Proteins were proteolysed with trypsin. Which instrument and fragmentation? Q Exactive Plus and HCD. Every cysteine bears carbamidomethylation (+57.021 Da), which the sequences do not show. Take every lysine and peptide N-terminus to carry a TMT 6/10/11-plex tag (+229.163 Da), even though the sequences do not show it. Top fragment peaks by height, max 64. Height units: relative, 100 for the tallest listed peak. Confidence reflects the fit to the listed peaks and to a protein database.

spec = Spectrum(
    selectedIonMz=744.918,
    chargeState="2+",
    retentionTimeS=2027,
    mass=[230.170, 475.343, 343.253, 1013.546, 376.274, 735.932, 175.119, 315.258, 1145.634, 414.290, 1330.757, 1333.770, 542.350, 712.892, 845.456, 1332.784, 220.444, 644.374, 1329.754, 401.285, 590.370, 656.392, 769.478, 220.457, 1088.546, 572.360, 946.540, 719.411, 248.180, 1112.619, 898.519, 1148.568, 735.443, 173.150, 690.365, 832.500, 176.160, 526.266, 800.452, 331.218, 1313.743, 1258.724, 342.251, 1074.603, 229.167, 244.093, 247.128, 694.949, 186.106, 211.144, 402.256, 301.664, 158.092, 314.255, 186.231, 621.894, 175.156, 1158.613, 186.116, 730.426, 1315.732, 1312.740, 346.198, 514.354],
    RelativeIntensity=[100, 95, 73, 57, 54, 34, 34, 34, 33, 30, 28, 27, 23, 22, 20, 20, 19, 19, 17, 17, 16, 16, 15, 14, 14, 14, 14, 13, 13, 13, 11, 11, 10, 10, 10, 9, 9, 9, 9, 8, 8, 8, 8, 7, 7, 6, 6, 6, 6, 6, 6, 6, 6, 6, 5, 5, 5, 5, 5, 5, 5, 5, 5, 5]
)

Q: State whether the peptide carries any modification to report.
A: No reportable modification.

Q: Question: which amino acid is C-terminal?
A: R = arginine.

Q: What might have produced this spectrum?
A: TAGASLDQDLLR
Match confidence: 99%

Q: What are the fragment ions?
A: 175.119 y1, 401.285 y3, 644.374 y5, 1158.613 y11, 331.218 b1, 402.256 b2, 730.426 b6, 845.456 b7, 1088.546 b9, 158.092 y1-NH3, 230.170 tag ion

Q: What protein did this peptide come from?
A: Class II fructose-bisphosphate aldolase family protein (DQK91_18125, A0A6P1ZG87), residues 185 to 196.